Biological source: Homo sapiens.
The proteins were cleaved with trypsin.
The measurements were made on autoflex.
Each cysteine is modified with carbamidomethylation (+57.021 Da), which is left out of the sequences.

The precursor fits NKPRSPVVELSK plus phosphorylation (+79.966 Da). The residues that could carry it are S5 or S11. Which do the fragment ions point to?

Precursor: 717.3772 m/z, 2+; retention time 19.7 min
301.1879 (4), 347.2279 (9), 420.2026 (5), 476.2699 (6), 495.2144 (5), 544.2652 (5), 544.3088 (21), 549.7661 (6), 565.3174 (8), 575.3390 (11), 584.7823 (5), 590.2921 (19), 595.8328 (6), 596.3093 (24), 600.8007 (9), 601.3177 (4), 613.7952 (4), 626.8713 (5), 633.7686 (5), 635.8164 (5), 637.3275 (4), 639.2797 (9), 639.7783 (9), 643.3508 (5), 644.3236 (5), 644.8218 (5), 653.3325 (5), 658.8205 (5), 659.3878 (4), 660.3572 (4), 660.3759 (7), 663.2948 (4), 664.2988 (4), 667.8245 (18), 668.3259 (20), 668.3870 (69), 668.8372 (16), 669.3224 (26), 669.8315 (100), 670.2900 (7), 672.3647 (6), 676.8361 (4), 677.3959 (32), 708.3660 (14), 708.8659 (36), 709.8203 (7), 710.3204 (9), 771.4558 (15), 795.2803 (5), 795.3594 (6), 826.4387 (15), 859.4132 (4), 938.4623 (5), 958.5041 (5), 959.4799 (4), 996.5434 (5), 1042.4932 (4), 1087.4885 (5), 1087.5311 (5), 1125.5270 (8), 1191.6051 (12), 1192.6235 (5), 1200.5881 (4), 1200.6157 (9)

Localization to S5 is in line with y3 at 347.2279, y5 at 575.3390 and y7 at 771.4558; localization to S11 is not. Site = S5; peptide = NKPRS(ph)PVVELSK.

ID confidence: confident
Marked peaks:
347.2279 → y3
476.2699 → y4
575.3390 → y5
771.4558 → y7
938.4623 → y8
1191.6051 → y10
596.3093 → y10++
660.3572 → y11++
663.2948 → b5
859.4132 → b7
1087.5311 → b9
544.2652 → b9++
1200.6157 → b10
600.8007 → b10++
644.3236 → b11++
565.3174 → b5-H3PO4
635.8164 → b11-NH3++
668.3870 → precursor-H3PO4++
708.3660 → precursor-H2O++
708.8659 → precursor-NH3++
644.8218 → b11++ isotope